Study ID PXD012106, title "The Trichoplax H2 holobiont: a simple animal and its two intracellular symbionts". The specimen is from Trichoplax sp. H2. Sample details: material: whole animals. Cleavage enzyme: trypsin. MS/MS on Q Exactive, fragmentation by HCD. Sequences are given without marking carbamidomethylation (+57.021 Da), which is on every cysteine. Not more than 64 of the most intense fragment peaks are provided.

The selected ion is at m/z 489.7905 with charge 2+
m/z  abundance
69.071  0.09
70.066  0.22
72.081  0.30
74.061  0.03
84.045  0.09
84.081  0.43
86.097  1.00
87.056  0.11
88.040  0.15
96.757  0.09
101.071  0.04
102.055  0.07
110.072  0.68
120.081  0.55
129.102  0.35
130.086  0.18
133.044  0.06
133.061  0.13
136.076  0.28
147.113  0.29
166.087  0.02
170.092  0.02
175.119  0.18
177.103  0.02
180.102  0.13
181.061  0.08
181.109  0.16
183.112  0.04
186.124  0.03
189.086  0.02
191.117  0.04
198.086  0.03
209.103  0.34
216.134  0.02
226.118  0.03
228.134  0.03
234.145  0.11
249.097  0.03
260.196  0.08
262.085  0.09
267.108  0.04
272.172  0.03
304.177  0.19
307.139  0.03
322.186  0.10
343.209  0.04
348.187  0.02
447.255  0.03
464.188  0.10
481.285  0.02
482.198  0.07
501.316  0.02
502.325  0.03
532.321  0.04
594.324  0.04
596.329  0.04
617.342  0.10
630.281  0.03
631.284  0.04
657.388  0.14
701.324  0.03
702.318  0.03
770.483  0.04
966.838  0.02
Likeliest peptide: HALPLVNSK [almost certain, 99%]
Mods: none | Error: +0.6 ppm | Bond coverage: 6 of 8 | Order not fixed by the main ion series: H1-A2, P4-L5
Peak labels:
m/z 70.066: imm. P
m/z 72.081: imm. V
m/z 84.081: imm. K-NH3
m/z 86.097: imm. L/I
m/z 87.056: imm. N
m/z 110.072: imm. H
m/z 129.102: y1-H2O
m/z 130.086: y1-NH3
m/z 147.113: y1
m/z 181.109: a2
m/z 209.103: b2
m/z 216.134: y2-H2O
m/z 234.145: y2
m/z 304.177: b3-H2O
m/z 322.186: b3
m/z 348.187: y3
m/z 447.255: y4
m/z 532.321: b5
m/z 657.388: y6
m/z 770.483: y7